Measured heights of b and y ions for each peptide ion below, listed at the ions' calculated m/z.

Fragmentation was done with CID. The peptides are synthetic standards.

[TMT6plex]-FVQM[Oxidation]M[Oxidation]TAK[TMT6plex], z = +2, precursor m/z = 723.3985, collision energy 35
376.276: 83.3 y1; 377.239: 100.0 b1; 447.313: 50.0 y2; 476.307: 100.0 b2; 548.361: 33.3 y3
604.366: 66.7 b3; 695.396: 83.3 y4; 751.401: 16.7 b4; 842.431: 33.3 y5; 970.490: 50.0 y6
1069.558: 33.3 y7; 1070.521: 50.0 b7

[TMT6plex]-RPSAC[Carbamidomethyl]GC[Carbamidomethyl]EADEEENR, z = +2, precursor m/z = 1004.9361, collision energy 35
289.162: 5.0 y2; 386.271: 10.0 b1; 418.204: 8.0 y3; 547.247: 14.0 y4; 574.263: 1.0 b8++
641.393: 5.0 b4; 667.295: 18.0 b10++; 676.290: 72.0 y5; 731.816: 3.0 b11++; 791.317: 4.0 y6
796.338: 6.0 b12++; 801.424: 1.0 b5; 812.304: 2.0 y14++; 858.445: 2.0 b6; 860.859: 5.0 b13++
862.354: 18.0 y7; 917.880: 12.0 b14++; 1147.519: 20.0 b8; 1151.427: 2.0 y9; 1208.448: 3.0 y10
1218.556: 4.0 b9; 1333.583: 100.0 b10; 1368.479: 2.0 y11; 1439.516: 3.0 y12; 1462.625: 10.0 b11
1591.668: 8.0 b12; 1623.601: 27.0 y14; 1720.710: 14.0 b13; 1834.753: 7.0 b14

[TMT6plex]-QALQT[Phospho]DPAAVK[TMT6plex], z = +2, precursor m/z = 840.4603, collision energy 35
358.229: 5.0 b1; 376.276: 31.0 y1; 429.266: 8.0 b2; 475.344: 7.0 y2; 505.760: 8.0 y7++
542.350: 8.0 b3; 546.381: 10.0 y3; 569.789: 3.0 y8++; 617.418: 1.0 y4; 626.331: 3.0 y9++
670.409: 12.0 b4; 714.471: 100.0 y5; 829.498: 21.0 y6; 851.423: 3.0 b5; 966.450: 33.0 b6
1010.512: 3.0 y7; 1134.539: 2.0 b8; 1205.577: 3.0 b9; 1251.655: 6.0 y9; 1304.645: 11.0 b10
1322.692: 4.0 y10

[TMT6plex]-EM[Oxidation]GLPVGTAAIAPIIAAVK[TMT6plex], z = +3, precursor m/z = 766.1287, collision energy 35
359.213: 1.4 b1; 365.755: 1.4 y5++; 376.276: 77.0 y1; 470.823: 31.1 y7++; 475.344: 67.5 y2
506.248: 13.5 b2; 546.381: 63.5 y3; 562.884: 5.4 y9++; 563.270: 1.4 b3; 598.402: 37.8 y10++
617.418: 31.1 y4; 633.921: 4.1 y11++; 676.354: 12.2 b4; 684.445: 6.8 y12++; 712.956: 2.7 y13++
730.502: 32.4 y5; 811.016: 4.1 y15++; 843.586: 2.7 y6; 867.558: 1.4 y16++; 872.475: 8.1 b6
896.069: 1.4 y17++; 929.496: 4.1 b7; 940.639: 100.0 y7; 969.587: 2.7 y18++; 1011.676: 20.3 y8
1030.544: 2.7 b8; 1101.581: 4.1 b9; 1124.760: 6.8 y9; 1172.618: 5.4 b10; 1195.798: 2.7 y10
1285.702: 23.0 b11; 1356.740: 28.4 b12

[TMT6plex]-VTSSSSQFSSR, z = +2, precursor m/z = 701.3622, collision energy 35
329.239: 27.3 b1; 430.286: 18.2 b2; 496.251: 9.1 y4; 517.318: 13.6 b3; 604.350: 18.2 b4
624.310: 9.1 y5; 691.382: 27.3 b5; 711.342: 4.5 y6; 778.414: 9.1 b6; 798.374: 18.2 y7
885.406: 18.2 y8; 906.473: 31.8 b7; 972.438: 31.8 y9; 1053.541: 27.3 b8; 1073.486: 100.0 y10
1140.573: 13.6 b9; 1227.605: 27.3 b10

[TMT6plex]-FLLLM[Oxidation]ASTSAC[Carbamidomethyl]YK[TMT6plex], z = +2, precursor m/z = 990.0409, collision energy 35
376.276: 4.0 y1; 377.239: 4.0 b1; 490.323: 3.0 b2; 603.407: 4.0 b3; 699.370: 2.0 y3
716.491: 5.0 b4; 770.407: 4.0 y4; 857.439: 5.0 y5; 863.526: 3.0 b5; 934.563: 3.0 b6
958.487: 100.0 y6; 1021.595: 2.0 b7; 1045.519: 3.0 y7; 1116.556: 4.0 y8; 1263.591: 2.0 y9
1440.743: 1.0 b11; 1489.759: 1.0 y11

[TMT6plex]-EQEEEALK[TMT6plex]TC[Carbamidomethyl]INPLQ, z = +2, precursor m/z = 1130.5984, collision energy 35
357.213: 3.0 y3; 359.213: 2.0 b1; 471.256: 3.0 y4; 487.271: 2.0 b2; 616.314: 6.0 b3
708.393: 8.0 b8++; 744.371: 1.0 y6; 745.357: 8.0 b4; 758.917: 4.0 b9++; 838.932: 15.0 b10++
845.419: 3.0 y7; 874.399: 13.0 b5; 895.474: 30.0 b11++; 945.436: 10.0 b6; 952.495: 100.0 b12++
1001.022: 20.0 b13++; 1057.564: 67.0 b14++; 1058.520: 40.0 b7; 1202.677: 12.0 y8; 1315.760: 5.0 y9
1386.798: 9.0 y10; 1415.778: 18.0 b8; 1515.840: 6.0 y11; 1516.826: 9.0 b9; 1644.883: 4.0 y12
1676.857: 3.0 b10; 1773.925: 2.0 y13; 1789.941: 12.0 b11; 1901.984: 2.0 y14; 1903.984: 16.0 b12

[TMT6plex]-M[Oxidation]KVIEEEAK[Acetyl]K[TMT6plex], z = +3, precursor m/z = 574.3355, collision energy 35
273.694: 9.0 y2++; 302.688: 11.0 b3++; 309.213: 10.0 y3++; 359.230: 7.0 b4++; 373.734: 5.0 y4++
376.276: 88.0 y1; 377.206: 14.0 b1; 423.751: 11.0 b5++; 438.255: 6.0 y5++; 488.273: 16.0 b6++
502.777: 6.0 y6++; 505.301: 7.0 b2; 546.381: 60.0 y2; 552.794: 100.0 b7++; 559.319: 8.0 y7++
588.313: 26.0 b8++; 604.369: 8.0 b3; 608.853: 3.0 y8++; 617.418: 34.0 y3; 673.365: 97.0 b9++
717.453: 9.0 b4; 746.461: 10.0 y4; 846.496: 9.0 b5; 875.504: 6.0 y5; 975.538: 6.0 b6
1004.546: 5.0 y6; 1104.581: 3.0 b7; 1117.630: 1.0 y7; 1175.618: 2.0 b8

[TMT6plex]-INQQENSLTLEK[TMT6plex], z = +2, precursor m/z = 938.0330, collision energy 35
343.254: 31.0 b1; 376.276: 100.0 y1; 457.297: 33.0 b2; 505.318: 76.0 y2; 585.356: 40.0 b3
618.402: 58.0 y3; 713.414: 49.0 b4; 719.450: 97.0 y4; 832.534: 36.0 y5; 842.457: 85.0 b5
919.566: 45.0 y6; 956.500: 46.0 b6; 1033.609: 81.0 y7; 1043.532: 41.0 b7; 1156.616: 57.0 b8
1162.652: 56.0 y8; 1257.664: 47.0 b9; 1290.710: 45.0 y9; 1370.748: 30.0 b10; 1418.769: 19.0 y10
1499.790: 100.0 b11; 1532.812: 91.0 y11

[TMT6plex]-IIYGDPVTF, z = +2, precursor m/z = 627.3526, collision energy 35
267.134: 47.3 y2; 343.254: 27.3 b1; 456.338: 10.9 b2; 463.255: 32.7 y4; 578.282: 3.6 y5
635.304: 1.8 y6; 676.423: 1.8 b4; 791.450: 50.9 b5; 798.367: 9.1 y7; 888.503: 1.8 b6
911.451: 23.6 y8; 987.571: 100.0 b7; 1088.619: 12.7 b8